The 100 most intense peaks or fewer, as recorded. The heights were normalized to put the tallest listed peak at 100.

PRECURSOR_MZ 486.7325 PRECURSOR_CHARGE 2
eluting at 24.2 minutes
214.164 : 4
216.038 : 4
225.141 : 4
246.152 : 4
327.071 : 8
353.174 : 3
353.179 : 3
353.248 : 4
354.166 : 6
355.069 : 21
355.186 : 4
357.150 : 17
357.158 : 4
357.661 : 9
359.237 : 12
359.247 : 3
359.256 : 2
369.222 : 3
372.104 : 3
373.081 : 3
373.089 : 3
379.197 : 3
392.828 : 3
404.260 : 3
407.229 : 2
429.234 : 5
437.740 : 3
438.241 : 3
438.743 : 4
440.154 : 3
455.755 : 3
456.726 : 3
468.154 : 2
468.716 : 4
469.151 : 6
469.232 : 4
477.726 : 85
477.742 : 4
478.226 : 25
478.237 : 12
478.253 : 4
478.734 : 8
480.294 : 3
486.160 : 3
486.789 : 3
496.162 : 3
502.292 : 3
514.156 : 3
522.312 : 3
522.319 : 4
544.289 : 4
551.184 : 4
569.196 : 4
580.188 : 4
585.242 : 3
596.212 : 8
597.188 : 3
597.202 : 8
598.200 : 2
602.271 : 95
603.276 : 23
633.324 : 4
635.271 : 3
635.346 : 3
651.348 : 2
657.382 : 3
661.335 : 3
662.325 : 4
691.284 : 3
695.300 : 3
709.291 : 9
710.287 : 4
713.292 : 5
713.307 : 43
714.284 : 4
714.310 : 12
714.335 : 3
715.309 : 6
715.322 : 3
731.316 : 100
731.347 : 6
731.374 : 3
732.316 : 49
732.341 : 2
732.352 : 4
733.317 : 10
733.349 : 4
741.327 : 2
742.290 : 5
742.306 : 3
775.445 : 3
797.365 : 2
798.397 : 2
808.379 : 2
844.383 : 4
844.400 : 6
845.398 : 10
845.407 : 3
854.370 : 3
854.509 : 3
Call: QLEY[Phospho]LAR, 0.99
Molecular formula: C40H66N11O15P | Theoretical neutral mass: 971.4477 Da | Precursor error: +2.8 ppm | Explained intensity: 66% | Bond coverage: 5 of 6 | Protein match: Double-stranded RNA-binding protein Staufen homolog 2 (STAU2, Q9NUL3) | Residues: 499-505 | Protein's organism: Homo sapiens | Precursor neutral mass: 971.450 Da | Stretches of unproven order: A6-R7
Labelled peaks: y2 at 246.152 | b3-18 at 353.179 | b3-17 at 354.166 | internal-EY[Phospho]-18 at 355.069 | y5-18^2 at 357.158 | y3 at 359.237 | internal-EY[Phospho] at 373.081 | prec-98^2 at 437.740 | prec-98^2 isotope at 438.241 | prec-18^2 at 477.726 | prec-18^2 isotope at 478.226 | y4-17 at 585.242 | b4-18 at 596.212 | b4-17 at 597.202 | b4-17 isotope at 598.200 | y4 at 602.271 | y4 isotope at 603.276 | b5-18 at 709.291 | b5-18 isotope at 710.287 | y5-18 at 713.307 | y5-17 at 714.284 | y5-18 isotope at 714.310 | y5-18 2nd isotope at 715.309 | y5 at 731.316 | y5 isotope at 732.316 | y5 2nd isotope at 733.317 | y6 at 844.400 | y6 isotope at 845.407

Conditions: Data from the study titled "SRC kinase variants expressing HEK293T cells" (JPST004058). Organism of origin: Homo sapiens. Recorded for this sample: strain: HEK293T; material: cell lysate; extract: TiO2 phosphopeptide enrichment. Digestion of the proteins employed trypsin.